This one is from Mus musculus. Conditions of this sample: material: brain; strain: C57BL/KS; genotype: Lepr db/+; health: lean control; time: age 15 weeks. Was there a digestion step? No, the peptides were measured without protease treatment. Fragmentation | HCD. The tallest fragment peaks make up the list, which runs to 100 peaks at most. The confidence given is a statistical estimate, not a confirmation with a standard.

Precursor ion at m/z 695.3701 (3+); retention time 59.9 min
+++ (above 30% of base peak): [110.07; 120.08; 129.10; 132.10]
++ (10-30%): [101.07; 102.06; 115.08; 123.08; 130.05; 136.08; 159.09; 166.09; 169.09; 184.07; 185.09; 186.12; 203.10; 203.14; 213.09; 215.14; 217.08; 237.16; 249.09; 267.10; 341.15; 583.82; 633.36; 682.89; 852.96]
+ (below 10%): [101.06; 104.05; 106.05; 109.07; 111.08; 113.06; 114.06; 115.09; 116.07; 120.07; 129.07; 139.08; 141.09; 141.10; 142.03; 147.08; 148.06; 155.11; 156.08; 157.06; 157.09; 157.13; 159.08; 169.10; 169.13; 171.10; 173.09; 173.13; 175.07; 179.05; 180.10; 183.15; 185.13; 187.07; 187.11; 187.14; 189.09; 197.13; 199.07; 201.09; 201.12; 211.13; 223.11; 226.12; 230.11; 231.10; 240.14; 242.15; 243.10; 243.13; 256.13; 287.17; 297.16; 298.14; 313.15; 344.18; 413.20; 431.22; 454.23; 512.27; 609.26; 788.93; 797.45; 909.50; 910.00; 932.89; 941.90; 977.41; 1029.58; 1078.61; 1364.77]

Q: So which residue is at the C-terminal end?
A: Threonine [T].

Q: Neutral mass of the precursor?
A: 2083.088 Da, from (m/z − 1.00728) × 3.

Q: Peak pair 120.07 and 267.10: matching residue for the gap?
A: gap=147.03; residue=methionine (M) with oxidation; residue mass=147.04

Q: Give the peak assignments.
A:
101.07 imm(Q)
102.06 y1-H2O
104.05 imm(M)
110.07 imm(H)
120.07 y1
136.08 imm(Y)
159.08 b2
203.10 y2-CH4SO
249.09 y2-H2O
267.10 y2
287.17 b3
297.16 int PAQ
341.15 int PDQ
454.23 int PDQL
583.82 b11^2
633.36 b12^2
682.89 b13^2
788.93 b15^2
852.96 b16^2
909.50 b17^2
910.00 b17^2 M+1
1029.58 b10
1364.77 b13

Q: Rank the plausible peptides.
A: {"TGKPAQYIAVHVVPDQLM(ox)T": "near certain, 99%"}